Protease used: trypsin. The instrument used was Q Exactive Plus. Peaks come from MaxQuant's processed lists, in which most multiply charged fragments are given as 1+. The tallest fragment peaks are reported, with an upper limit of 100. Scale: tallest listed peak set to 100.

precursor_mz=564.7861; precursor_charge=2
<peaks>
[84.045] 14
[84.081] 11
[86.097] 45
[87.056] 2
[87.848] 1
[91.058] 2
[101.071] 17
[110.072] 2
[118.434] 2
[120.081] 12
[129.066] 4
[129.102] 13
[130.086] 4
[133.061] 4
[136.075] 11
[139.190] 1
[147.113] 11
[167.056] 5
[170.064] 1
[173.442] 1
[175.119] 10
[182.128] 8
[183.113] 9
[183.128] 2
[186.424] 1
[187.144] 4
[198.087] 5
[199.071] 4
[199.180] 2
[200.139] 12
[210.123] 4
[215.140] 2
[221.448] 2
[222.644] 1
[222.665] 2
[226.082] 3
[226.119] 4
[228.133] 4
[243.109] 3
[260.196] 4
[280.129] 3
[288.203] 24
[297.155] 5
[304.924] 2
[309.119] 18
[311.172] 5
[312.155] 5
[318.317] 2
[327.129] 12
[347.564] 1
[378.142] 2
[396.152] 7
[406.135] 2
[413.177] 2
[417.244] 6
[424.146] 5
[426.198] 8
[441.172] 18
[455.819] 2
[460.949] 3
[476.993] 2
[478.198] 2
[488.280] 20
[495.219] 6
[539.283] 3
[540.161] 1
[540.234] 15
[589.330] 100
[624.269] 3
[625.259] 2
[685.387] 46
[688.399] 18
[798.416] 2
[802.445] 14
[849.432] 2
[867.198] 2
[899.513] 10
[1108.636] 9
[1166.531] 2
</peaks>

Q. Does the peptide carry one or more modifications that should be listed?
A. Yes, the peptide has cyclisation to pyroglutamate on the N-terminus.

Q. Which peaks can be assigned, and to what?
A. y1 +R at 175.119; y2 +I at 288.203; y3 +E at 417.244; y4 +A at 488.280; y5 +T at 589.330; y6 +V at 688.399; y7 +N at 802.445; b2 +(-17.03)-QS at 199.071; b3 +Q at 327.129; b4 +N at 441.172; b5 +V at 540.234; b3-H2O at 309.119; b4-NH3 at 424.146; a1 at 84.045; a4 at 413.177; int QN at 243.109; imm(L/I) at 86.097; imm(N) at 87.056; imm(Q) at 101.071

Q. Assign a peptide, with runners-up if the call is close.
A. (-17.03)-QSQNVTAEIR
Confidence: very high
Not ruled out: n/a

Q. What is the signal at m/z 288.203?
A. The ion observed at m/z 288.203 is y2. It represents the last 2 residues (IR), charge 1+.

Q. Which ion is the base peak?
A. m/z 589.330 represents y5, namely the last 5 residues (TAEIR), charge 1+.

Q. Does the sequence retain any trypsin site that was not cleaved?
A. Zero missed sites.

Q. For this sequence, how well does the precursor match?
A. Calculated m/z: 564.7858; error: +0.5 ppm.